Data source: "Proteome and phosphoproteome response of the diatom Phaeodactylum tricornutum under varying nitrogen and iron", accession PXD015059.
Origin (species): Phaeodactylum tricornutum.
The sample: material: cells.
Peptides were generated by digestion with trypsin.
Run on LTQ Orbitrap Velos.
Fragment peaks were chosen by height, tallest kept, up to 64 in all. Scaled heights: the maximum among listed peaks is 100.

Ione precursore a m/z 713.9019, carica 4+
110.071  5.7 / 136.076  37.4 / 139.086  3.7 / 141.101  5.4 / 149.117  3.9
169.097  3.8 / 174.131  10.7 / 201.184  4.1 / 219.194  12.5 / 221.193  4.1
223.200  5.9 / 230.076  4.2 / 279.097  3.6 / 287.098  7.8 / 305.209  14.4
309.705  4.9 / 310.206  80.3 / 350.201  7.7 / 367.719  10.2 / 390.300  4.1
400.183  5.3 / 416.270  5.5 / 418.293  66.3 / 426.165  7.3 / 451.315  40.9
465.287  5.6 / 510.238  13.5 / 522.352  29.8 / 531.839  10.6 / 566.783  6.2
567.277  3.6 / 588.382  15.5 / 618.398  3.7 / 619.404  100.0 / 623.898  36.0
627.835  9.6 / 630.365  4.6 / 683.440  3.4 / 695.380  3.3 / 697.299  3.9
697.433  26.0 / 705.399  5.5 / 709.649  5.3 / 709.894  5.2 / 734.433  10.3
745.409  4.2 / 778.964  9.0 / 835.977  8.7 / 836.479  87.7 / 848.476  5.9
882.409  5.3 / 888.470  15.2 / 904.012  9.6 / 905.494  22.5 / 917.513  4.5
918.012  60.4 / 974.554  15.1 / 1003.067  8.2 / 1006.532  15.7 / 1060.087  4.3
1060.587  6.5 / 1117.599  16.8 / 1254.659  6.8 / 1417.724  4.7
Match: (+304.21)-IPDK(+304.21)LAFYDYIGNN(+0.98)PAK(+304.21)
Confidence in the match: 99%
Lower-ranked matches: none
Share of listed intensity explained: 81% | Bonds covered: 15 of 16 | Protein: Photosystem II CP47 reaction center protein (psbB, A0A6B9XNA4) | Location: 305-321 | Organism: Phaeodactylum tricornutum | Observed mass: 2851.578 Da | Residues the ladder does not order: P2-D3
Fragment matches:
Y immonium	136.076
internal-PA-CO	141.101
internal-PA	169.097
internal-NN(+0.98)	230.076
internal-YD	279.097
internal-GNN(+0.98)	287.098
intact tag	305.209
y3++	310.206
y4++	367.719
a1+	390.300
internal-IGNN(+0.98)	400.183
b1+	418.293
internal-FYD	426.165
y1+	451.315
y2+	522.352
b4++	531.839
b5++	588.382
y3+	619.404
b6++	623.898
b3+	630.365
b7++	697.433
p-NH3++++	709.649
p-NH3++++ M+1	709.894
y4+	734.433
b8++	778.964
b9++	836.479
y5+	848.476
y6-NH3+	888.470
y6+	905.494
b10++	918.012
b11++	974.554
b12++	1003.067
b13++	1060.087
b13++ M+1	1060.587
b14++	1117.599